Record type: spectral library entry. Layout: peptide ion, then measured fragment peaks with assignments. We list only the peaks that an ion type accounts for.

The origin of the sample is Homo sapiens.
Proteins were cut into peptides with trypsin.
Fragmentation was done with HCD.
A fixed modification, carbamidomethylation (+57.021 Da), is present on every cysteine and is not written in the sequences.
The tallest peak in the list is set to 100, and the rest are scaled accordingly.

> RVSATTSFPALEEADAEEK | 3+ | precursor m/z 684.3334
147.113	26	y1
258.147	18	y2-H2O
359.193	20	int(VSAT)
476.238	24	y4
591.261	19	y5
601.283	32	y11++
662.298	25	y6
703.376	49	b7
791.344	38	y7
822.451	64	a8
850.443	100	b8
920.386	51	y8
1018.538	39	b10
1033.470	44	y9
1104.508	25	y10
1201.557	43	y11
Reliability: near certain, 99%

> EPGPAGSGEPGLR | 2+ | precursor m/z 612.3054
86.097	30	imm L/I
102.056	12	a1
112.087	7	imm R-NH3
127.087	28	int(PG-CO)
141.102	8	int(PA-CO)
155.082	26	int(PG)
169.097	8	int(PA)
175.119	32	y1
199.108	13	a2
209.092	19	b2-H2O
226.119	21	int(GPA)
227.103	8	b2
283.141	8	int(GPAG)
363.168	23	b4-H2O
425.252	8	y4-NH3
434.205	24	b5-H2O
442.278	62	y4
470.747	22	y10++
490.255	10	y11-H2O++
491.228	8	b6-H2O
499.261	15	y11++
547.785	12	y12++
628.343	33	y6
715.375	29	y7
754.389	8	y8-H2O
772.397	100	y8
843.434	26	y9
997.511	18	y11
Reliability: near certain, 99%